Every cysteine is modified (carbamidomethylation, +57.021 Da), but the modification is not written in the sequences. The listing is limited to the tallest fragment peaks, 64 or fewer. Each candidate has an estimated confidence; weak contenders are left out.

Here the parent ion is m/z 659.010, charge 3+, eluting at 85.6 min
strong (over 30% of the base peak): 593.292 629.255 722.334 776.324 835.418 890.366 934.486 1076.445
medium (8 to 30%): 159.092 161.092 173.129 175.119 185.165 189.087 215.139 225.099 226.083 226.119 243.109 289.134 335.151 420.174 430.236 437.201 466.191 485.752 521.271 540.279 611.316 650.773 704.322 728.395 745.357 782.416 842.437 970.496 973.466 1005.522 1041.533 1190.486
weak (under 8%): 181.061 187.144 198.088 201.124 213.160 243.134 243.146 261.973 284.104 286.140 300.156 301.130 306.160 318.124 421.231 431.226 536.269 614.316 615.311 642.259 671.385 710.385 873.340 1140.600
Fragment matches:
mz,ion
835.418,y7
593.292,y5
722.334,y6
934.486,y8
175.119,y1
1005.522,y9
1041.533,b11
189.087,b2
437.201,y3
728.395,b7
173.129,SI-CO internal
842.437,b9
420.174,y3-NH3
289.134,y2-NH3
485.752,b10^2
970.496,b10
185.165,VI-CO internal
215.139,IE-CO internal
540.279,PSIGGQ internal
521.271,b11^2
161.092,a2
704.322,y6-H2O
1140.600,b12
536.269,y4
306.160,y2
243.146,NK internal
286.140,EGV internal
710.385,b7-H2O
213.160,VI internal
300.156,IEG internal
243.134,IE internal
615.311,b6
201.124,SI internal
431.226,b4
Hits:
1. STNKPSIGGQAVIEGVMMR, 99%
Modified residues: none
Molecular formula: C82H143N25O27S2
Matched intensity: 60%
Cleavages seen: 14 of 18
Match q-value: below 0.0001
Source protein: DUF1385 domain-containing protein (HMPREF0397_0943, D5RCK8)
Residues: 2-20
Taxon: Fusobacterium nucleatum
Measured neutral mass: 1974.008 Da
Likely also present: QNWNFYMCR, charge 2, m/z 659.78; its peaks: b2 243.109, y2 335.151, y3 466.191, y4 629.255, y5 776.324, y6 890.366, y7 1076.445, y8 1190.486

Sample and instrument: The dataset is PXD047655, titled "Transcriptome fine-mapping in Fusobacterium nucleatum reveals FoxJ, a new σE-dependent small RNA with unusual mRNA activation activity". Organism of origin: Fusobacterium nucleatum subsp. nucleatum ATCC 23726. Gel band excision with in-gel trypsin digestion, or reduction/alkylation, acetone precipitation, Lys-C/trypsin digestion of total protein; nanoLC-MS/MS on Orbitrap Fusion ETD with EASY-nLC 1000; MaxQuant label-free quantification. The sample: strain: ATCC 23726; material: cells; genome: NZ_CP028109.1. enzyme=trypsin. MS instrument: Orbitrap Fusion | fragmentation: HCD.